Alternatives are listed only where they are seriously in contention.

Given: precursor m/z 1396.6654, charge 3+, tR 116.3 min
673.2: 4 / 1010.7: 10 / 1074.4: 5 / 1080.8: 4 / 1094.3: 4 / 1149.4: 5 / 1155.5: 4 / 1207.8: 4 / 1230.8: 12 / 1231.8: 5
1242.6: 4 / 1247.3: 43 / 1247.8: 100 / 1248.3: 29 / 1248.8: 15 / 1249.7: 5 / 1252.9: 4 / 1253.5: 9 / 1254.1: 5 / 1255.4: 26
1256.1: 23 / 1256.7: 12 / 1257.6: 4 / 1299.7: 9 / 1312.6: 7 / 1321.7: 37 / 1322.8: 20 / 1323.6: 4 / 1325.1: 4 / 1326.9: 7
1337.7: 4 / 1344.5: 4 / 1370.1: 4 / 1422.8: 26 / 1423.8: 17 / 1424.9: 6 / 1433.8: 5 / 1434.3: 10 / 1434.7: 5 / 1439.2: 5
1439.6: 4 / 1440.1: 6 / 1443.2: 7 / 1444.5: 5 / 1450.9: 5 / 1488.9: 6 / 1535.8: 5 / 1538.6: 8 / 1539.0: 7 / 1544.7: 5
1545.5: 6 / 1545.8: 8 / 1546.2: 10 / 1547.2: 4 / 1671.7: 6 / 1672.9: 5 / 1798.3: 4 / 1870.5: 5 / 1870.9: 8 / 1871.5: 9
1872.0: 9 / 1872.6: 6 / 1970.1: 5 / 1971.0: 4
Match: [TMTpro]-VEAM[Oxidation]DADC[Carbamidomethyl]SPQFSQ[Deamidated]IC[Carbamidomethyl]SYEIITPDVPFTVDK[TMTpro] [weak] or [TMTpro]-VEAM[Oxidation]DADC[Carbamidomethyl]SPQ[Deamidated]FSQIC[Carbamidomethyl]SYEIITPDVPFTVDK[TMTpro] [very weak] or [TMTpro]-VEAM[Oxidation]DADC[Carbamidomethyl]SPQFSQIC[Carbamidomethyl]SYEIITPDVPFTVDK[TMTpro] via the M+1 peak [very weak]
Neutral mass: 4186.974 Da
Peak labels (first sequence):
673.2: 4 "?" / 1010.7: 10 "y6" / 1074.4: 5 "?" / 1080.8: 4 "?" / 1094.3: 4 "?" / 1149.4: 5 "?" / 1155.5: 4 "?" / 1207.8: 4 "?" / 1230.8: 12 "?" / 1231.8: 5 "?"
1242.6: 4 "?" / 1247.3: 43 "?" / 1247.8: 100 "?" / 1248.3: 29 "?" / 1248.8: 15 "?" / 1249.7: 5 "?" / 1252.9: 4 "?" / 1253.5: 9 "?" / 1254.1: 5 "?" / 1255.4: 26 "?"
1256.1: 23 "?" / 1256.7: 12 "?" / 1257.6: 4 "?" / 1299.7: 9 "b9" / 1312.6: 7 "?" / 1321.7: 37 "y9" / 1322.8: 20 "y9 M+1" / 1323.6: 4 "?" / 1325.1: 4 "?" / 1326.9: 7 "?"
1337.7: 4 "?" / 1344.5: 4 "?" / 1370.1: 4 "?" / 1422.8: 26 "y10" / 1423.8: 17 "y10 M+1" / 1424.9: 6 "?" / 1433.8: 5 "?" / 1434.3: 10 "b22²⁺" / 1434.7: 5 "?" / 1439.2: 5 "?"
1439.6: 4 "?" / 1440.1: 6 "?" / 1443.2: 7 "?" / 1444.5: 5 "?" / 1450.9: 5 "?" / 1488.9: 6 "y23²⁺" / 1535.8: 5 "y11" / 1538.6: 8 "?" / 1539.0: 7 "?" / 1544.7: 5 "?"
1545.5: 6 "?" / 1545.8: 8 "?" / 1546.2: 10 "?" / 1547.2: 4 "?" / 1671.7: 6 "b12" / 1672.9: 5 "b12 M+1" / 1798.3: 4 "?" / 1870.5: 5 "?" / 1870.9: 8 "b14-NH3" / 1871.5: 9 "?"
1872.0: 9 "?" / 1872.6: 6 "?" / 1970.1: 5 "?" / 1971.0: 4 "?"

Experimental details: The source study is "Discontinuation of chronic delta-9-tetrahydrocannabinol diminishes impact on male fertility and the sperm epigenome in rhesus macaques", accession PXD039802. The sample is from Macaca mulatta. Conditions of this sample: run type: fraction series; material: seminal fluid; mixed conditions: pre-THC, moderate THC, heavy THC and post-discontinuation samples plus pooled reference. Proteolysis was carried out with trypsin. For these measurements the instrument was Orbitrap Fusion. Fragment masses are of low resolution, good to about 0.5 m/z.